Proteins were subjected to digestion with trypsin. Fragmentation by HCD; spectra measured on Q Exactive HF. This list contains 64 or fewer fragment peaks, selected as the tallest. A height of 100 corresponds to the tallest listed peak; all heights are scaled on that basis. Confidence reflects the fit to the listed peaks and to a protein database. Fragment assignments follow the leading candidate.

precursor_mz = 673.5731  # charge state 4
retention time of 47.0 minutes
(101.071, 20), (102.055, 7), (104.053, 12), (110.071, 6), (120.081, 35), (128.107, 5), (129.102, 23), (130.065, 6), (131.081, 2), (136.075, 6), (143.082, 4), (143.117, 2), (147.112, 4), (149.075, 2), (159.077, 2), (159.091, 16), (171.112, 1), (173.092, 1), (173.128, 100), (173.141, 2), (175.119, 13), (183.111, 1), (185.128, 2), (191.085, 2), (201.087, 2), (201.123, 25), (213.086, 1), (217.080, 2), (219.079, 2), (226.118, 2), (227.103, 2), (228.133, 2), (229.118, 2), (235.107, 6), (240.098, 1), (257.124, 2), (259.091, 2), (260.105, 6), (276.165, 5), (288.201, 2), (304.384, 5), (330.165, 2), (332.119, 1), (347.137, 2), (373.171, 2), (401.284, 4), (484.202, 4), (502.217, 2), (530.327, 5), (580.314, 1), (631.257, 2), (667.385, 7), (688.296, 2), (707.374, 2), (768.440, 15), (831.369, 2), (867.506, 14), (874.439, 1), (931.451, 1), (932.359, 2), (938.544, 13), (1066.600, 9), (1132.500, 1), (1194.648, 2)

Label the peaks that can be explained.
[(175.119, "y1+"), (288.201, "y2+"), (401.284, "y3+"), (530.327, "y4+"), (667.385, "y5+"), (768.440, "y6+"), (867.506, "y7+"), (938.544, "y8+"), (1066.600, "y9+"), (1194.648, "y10+"), (201.123, "b2+"), (330.165, "b3+"), (831.369, "b7+"), (183.111, "b2-H2O+"), (173.128, "a2+"), (143.117, "internal AV-CO"), (171.112, "internal AV"), (191.085, "internal SM-CO"), (219.079, "internal SM"), (229.118, "internal VE"), (235.107, "internal FS"), (257.124, "internal QQ"), (259.091, "internal EE"), (260.105, "internal MQ"), (347.137, "internal SMQ"), (373.171, "internal EDK"), (101.071, "imm Q"), (102.055, "imm E"), (104.053, "imm M"), (110.071, "imm H"), (120.081, "imm F"), (159.091, "imm W")]

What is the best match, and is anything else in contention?
TVEDKEEWDFSMQQAVTHELLR
Conf.: near certain, 99%

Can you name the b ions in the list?
b2, b3 and b7.